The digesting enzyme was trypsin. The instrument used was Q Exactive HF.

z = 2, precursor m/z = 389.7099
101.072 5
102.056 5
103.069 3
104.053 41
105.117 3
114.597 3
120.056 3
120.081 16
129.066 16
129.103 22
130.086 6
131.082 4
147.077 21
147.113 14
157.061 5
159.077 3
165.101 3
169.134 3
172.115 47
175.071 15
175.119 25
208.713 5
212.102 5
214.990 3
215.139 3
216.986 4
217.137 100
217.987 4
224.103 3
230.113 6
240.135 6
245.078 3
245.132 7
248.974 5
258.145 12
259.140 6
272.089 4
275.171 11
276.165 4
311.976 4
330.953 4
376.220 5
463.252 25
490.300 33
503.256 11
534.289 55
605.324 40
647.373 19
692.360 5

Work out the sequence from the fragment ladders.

Precursor neutral mass is 777.405 Da (m/z 389.7099, charge state 2+).

The y-ion series, read from the C-terminus, with a start of 19.018 (water plus a proton):
y1 147.113: +128.095 = K
y2 275.171: +128.058 = Q
y3 376.220: +101.049 = T
y4 463.252: +87.032 = S
y5 534.289: +71.037 = A
y6 647.373: +113.084 = L/I
Mass difference, last y ion to MH+: 131.04 = M

The peptide in the match is MLASTQK, at 777.405 Da by calculation. Telling L from I takes more than these masses.

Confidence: 99%
Peak annotations: a2 at 217.137, y5 at 534.289, immonium M at 104.053, y4 at 463.252, y1-H2O at 129.103, y6 at 647.373, y1 at 147.113, y2-NH3 at 258.145, y2 at 275.171, b2 at 245.132, internal TQ at 230.113, y1-NH3 at 130.086, internal TQ-H2O at 212.102, y3 at 376.220, immonium Q at 101.072, internal AS-CO at 131.082, internal AS at 159.077